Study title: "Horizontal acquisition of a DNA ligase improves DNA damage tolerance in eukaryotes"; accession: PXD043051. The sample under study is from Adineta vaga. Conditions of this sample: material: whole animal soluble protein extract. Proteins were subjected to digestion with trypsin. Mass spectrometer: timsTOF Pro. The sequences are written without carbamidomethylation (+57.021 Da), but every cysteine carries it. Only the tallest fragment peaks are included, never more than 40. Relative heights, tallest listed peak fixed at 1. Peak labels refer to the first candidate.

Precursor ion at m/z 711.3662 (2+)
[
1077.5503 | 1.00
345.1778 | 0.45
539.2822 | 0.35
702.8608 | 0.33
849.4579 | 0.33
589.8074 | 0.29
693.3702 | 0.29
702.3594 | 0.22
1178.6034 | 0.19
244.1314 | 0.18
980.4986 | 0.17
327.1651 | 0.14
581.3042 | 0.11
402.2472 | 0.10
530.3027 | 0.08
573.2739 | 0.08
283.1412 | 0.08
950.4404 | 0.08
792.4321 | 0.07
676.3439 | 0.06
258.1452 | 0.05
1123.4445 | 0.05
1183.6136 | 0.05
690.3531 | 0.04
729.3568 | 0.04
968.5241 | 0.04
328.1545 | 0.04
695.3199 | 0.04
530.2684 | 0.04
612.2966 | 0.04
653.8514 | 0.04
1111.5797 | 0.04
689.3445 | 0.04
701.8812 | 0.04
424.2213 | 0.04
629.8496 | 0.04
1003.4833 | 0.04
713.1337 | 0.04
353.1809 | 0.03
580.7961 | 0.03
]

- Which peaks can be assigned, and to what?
  y4	402.2472
y5 +Q	530.3027
y6 +Y	693.3702
y7 +V	792.4321
y8 +G	849.4579
y9 +M	980.4986
y10 +P	1077.5503
y10++	539.2822
y11 +T	1178.6034
y11++	589.8074
y12++ +K	653.8514
b2 +DK	244.1314
b3 +T	345.1778
b5 +PM	573.2739
b7 +GV	729.3568
y6-NH3	676.3439
y11-H2O++	580.7961
b3-H2O	327.1651
b3-NH3	328.1545
b4-H2O	424.2213
precursor-H2O++	702.3594
precursor-NH3++	702.8608

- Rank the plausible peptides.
  DKTPMGVYQGGIR, probability 99%

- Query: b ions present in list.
  b2, b3, b5 and b7.

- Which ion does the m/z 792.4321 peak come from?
  What appears at m/z 792.4321 is y7, namely the last 7 residues (VYQGGIR), charge 1+.